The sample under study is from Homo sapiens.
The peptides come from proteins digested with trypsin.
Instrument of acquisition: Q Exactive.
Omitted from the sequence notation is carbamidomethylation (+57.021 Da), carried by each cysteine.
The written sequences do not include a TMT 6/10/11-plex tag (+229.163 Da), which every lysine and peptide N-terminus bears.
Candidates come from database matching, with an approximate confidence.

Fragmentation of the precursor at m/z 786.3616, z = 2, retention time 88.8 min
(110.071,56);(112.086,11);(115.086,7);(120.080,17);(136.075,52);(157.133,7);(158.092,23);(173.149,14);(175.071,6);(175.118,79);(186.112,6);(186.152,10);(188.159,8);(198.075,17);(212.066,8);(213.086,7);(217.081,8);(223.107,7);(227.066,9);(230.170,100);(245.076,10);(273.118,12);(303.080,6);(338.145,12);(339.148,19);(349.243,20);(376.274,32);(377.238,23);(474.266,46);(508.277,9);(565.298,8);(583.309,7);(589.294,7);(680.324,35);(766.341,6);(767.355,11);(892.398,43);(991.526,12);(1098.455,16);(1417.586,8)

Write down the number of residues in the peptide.
12 residues in total.

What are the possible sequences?
FMGN(+0.98)SSEDALDR
Confidence: confident
Alternative assignments: n/a

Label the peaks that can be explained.
112.086 [immonium R-NH3], 120.080 [immonium F], 158.092 [y1-NH3], 175.071 [internal SS], 175.118 [y1], 217.081 [internal SE], 227.066 [internal ED-H2O], 230.170 [intact tag], 245.076 [internal ED], 273.118 [y2-NH3], 349.243 [a1], 377.238 [b1], 474.266 [y4], 508.277 [b2], 565.298 [b3], 589.294 [y5], 680.324 [b4], 767.355 [b5], 892.398 [y8], 1098.455 [b8]

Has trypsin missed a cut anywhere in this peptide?
No.

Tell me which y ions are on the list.
y1, y4, y5 and y8.